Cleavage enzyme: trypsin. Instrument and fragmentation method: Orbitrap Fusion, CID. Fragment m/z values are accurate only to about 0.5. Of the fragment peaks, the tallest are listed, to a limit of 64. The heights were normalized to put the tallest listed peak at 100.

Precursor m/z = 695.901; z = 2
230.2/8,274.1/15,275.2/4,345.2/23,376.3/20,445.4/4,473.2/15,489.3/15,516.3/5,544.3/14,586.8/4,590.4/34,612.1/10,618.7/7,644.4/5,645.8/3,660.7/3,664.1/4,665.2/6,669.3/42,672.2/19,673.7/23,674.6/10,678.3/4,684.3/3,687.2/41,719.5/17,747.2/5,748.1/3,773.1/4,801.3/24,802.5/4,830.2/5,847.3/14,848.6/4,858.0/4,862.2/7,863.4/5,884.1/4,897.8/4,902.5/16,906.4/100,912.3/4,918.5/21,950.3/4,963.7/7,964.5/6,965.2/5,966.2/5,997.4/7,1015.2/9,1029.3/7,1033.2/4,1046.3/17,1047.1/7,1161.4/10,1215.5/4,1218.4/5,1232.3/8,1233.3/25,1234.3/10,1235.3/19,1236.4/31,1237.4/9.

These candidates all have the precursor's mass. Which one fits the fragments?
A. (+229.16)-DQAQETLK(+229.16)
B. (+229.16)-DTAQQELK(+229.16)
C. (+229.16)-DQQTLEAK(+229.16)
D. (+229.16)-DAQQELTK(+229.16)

A, sequence (+229.16)-DQAQETLK(+229.16).

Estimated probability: 99%
Fragment matches: 345.2 = b1, 376.3 = y1, 473.2 = b2, 489.3 = y2, 516.3 = a3, 544.3 = b3, 590.4 = y3, 644.4 = a4, 672.2 = b4, 687.2 = parent-H2O²⁺, 719.5 = y4, 801.3 = b5, 902.5 = b6, 918.5 = y6